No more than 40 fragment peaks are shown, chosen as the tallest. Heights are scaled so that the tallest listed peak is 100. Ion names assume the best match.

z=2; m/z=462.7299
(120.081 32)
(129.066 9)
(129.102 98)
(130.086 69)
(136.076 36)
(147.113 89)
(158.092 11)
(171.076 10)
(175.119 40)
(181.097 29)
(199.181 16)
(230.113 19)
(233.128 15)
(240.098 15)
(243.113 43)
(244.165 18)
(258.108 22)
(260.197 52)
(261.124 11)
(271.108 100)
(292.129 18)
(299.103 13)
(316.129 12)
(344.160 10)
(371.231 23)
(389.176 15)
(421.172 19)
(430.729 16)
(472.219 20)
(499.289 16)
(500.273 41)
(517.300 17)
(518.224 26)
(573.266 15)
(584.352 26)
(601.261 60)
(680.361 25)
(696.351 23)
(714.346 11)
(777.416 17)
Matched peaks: {"129.102": "y1-H2O", "130.086": "y1-NH3", "136.076": "Y immonium", "147.113": "y1", "181.097": "b2-CH4SO", "260.197": "y2", "344.160": "b3-CH4SO", "371.231": "y3-H2O", "421.172": "internal YQE", "430.729": "precursor-CH4SO++", "472.219": "b4-CH4SO", "499.289": "y4-H2O", "500.273": "y4-NH3", "517.300": "y4", "518.224": "internal PYQE", "601.261": "b5-CH4SO", "680.361": "y5", "714.346": "b6-CH4SO", "777.416": "y6"}
Putative peptide: M(+15.99)PYQEIK, almost certain
Mods: oxidation on M1; Molecular formula: C41H65N9O13S; Calculated mass: 923.4423 Da; Precursor error: +3.2 ppm; Intensity explained: 58%; Protein: Protein diaphanous homolog 1 (DIAPH1, O60610); Position in protein: 869-875; Protein's organism: Homo sapiens; Residues the ladder does not order: Q4-E5

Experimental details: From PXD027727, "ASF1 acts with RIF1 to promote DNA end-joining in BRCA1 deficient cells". The biological material was derived from Homo sapiens. Streptavidin then S-protein tandem affinity purification from NETN lysates; SDS-PAGE, Coomassie bands excised, in-gel trypsin digestion; nano RP-HPLC 5-35% acetonitrile gradient; Q Exactive HF positive mode DDA; Mascot search. Experimental condition: strain: HEK293T; material: cells; genotype: overexpression of SFB-tagged ASF1B; treatment: bait: SFB-ASF1B; extract: tandem affinity purification. Enzyme: trypsin. Acquisition details: instrument Q Exactive HF, fragmentation HCD.